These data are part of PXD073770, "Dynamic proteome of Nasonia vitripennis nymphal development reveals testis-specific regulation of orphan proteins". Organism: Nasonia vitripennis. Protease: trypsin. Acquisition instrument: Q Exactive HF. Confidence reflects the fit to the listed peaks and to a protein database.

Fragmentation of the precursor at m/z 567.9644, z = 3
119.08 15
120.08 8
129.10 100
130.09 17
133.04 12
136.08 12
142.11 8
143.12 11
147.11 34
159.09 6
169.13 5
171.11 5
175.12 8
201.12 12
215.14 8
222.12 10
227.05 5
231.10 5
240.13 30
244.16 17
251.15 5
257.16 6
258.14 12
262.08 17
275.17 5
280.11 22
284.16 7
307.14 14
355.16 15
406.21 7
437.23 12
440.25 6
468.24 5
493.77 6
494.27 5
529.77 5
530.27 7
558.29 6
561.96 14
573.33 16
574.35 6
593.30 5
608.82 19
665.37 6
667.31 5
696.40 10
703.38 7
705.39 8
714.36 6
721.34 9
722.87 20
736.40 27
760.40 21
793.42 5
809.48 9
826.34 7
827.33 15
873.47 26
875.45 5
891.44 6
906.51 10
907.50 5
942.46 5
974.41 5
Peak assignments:
147.11  y1
275.17  y2
573.33  y5
736.40  y6
437.23  y7 2+
493.77  y8 2+
558.29  y9 2+
608.82  y10 2+
665.37  y11 2+
722.87  y12 2+
258.14  b2
714.36  b12 2+
129.10  y1-H2O
130.09  y1-NH3
257.16  y2-H2O
240.13  b2-H2O
355.16  b3-H2O
468.24  b4-H2O
406.21  b7-H2O 2+
561.96  precursor-H2O 3+
136.08  immonium Y
Proposed peptides:
1) EKDITELHYGQIQK (0.99)
Mass error: -1.2 ppm | Matched intensity: 49% | Protein: Eukaryotic translation initiation factor 4 gamma 3-like (A0A7M6UG08) | Residues: 75-88 | Organism: Nasonia vitripennis | Measured neutral mass: 1700.871 Da | Order taken from the database: E1-K2, G10-I12